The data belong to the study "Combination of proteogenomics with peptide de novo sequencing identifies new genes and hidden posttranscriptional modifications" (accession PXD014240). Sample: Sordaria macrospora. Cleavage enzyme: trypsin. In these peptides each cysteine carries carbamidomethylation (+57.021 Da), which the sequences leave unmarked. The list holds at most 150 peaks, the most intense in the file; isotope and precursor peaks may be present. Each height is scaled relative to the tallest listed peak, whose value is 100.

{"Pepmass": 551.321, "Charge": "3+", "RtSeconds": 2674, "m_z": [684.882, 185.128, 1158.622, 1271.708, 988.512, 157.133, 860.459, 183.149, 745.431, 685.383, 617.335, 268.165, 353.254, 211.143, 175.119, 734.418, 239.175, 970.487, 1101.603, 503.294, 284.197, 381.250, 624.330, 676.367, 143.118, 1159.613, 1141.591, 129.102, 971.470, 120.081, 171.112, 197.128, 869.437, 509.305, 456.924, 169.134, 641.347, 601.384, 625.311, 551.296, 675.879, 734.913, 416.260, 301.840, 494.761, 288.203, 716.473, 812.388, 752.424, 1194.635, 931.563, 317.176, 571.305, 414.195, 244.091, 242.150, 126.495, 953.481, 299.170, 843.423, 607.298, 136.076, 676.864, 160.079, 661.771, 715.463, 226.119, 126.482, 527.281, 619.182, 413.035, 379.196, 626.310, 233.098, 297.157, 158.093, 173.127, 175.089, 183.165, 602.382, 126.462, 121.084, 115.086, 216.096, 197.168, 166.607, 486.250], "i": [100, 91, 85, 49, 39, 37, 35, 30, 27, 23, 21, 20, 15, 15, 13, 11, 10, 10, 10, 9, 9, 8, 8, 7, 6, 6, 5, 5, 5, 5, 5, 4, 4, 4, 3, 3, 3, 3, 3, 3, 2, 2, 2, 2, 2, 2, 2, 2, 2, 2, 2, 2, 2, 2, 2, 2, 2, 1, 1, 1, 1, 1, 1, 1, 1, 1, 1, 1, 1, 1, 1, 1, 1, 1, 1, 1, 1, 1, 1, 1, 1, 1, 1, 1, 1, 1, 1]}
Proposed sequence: LAVPLGLQDKNSQIR - 0.99
Chemical formula: C72H126N22O22; Calculated monoisotopic mass: 1650.9417 Da; Backbone bonds with an ion: 13 of 14; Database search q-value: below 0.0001; Source protein: Importin N-terminal domain-containing protein (SMACR_02551, A0A8S8ZGY0); Taxon: Sordaria macrospora; Order not shown by the fragments: L1-A2
Peak annotations: 143.118 (AV-28 internal), 157.133 (a2), 158.093 (y1-17), 169.134 (VP-28 internal), 171.112 (AV internal), 175.119 (y1), 183.149 (PL-28 internal), 185.128 (b2), 197.128 (VP internal), 211.143 (PL internal), 216.096 (SQ internal), 242.150 (LQ internal), 244.091 (QD internal), 268.165 (AVP internal), 284.197 (b3), 288.203 (y2), 299.170 (GLQ internal), 353.254 (a4), 381.250 (b4), 414.195 (GLQD internal), 416.260 (y3), 456.924 (y12^3), 486.250 (y8-17^2), 494.761 (y8^2), 503.294 (y4), 509.305 (b10-18^2), 571.305 (y10-17^2), 617.335 (y5), 624.330 (PLGLQD internal), 675.879 (y12-18^2), 676.367 (y12-17^2), 676.864 (y12-17^2 isotope), 684.882 (y12^2), 685.383 (y12^2 isotope), 734.418 (y13^2), 745.431 (y6), 843.423 (y7-17), 860.459 (y7), 988.512 (y8), 1101.603 (y9), 1141.591 (y10-17), 1158.622 (y10), 1271.708 (y11)